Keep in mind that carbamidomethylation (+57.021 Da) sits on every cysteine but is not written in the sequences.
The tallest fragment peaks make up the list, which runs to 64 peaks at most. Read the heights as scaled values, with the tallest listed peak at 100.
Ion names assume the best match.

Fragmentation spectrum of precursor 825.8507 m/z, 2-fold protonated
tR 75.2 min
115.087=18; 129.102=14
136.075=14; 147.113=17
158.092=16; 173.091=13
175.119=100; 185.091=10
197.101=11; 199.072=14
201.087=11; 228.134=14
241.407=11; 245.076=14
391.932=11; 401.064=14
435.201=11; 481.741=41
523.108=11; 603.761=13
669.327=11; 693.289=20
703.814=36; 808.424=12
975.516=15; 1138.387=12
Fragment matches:
- y1 +R, 175.12
- y3 +ME, 435.20
- y5 +EE, 693.29
- y7^2+ +RI, 481.74
- y11^2+, 703.81
- b2 +ED, 245.08
- y1-NH3, 158.09
- int. AE-CO, 173.09
- int. AE, 201.09
Ranking:
1) EDAEEDRIEEMER [0.85]
Modifications: none; Precursor mass error: +1.8 ppm; Explained intensity: 54%; Bond coverage: 5 of 12; Protein match: Axonemal inner arm dynein I1/f subunit (FAP120, A8I2N3); Residues: 231-243; Taxon: Chlamydomonas reinhardtii; Observed mass: 1649.687 Da; Peptide ends: one end was not made by the enzyme; Residues whose order the peaks leave open: E1-D2, A3-D6, R7-I8, M11-E12

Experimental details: Derived from Chlamydomonas reinhardtii. The sample: strain: M32; genotype: wild type; material: isolated cilia. Digestion: trypsin. Instrument: Q Exactive HF; fragmentation: HCD.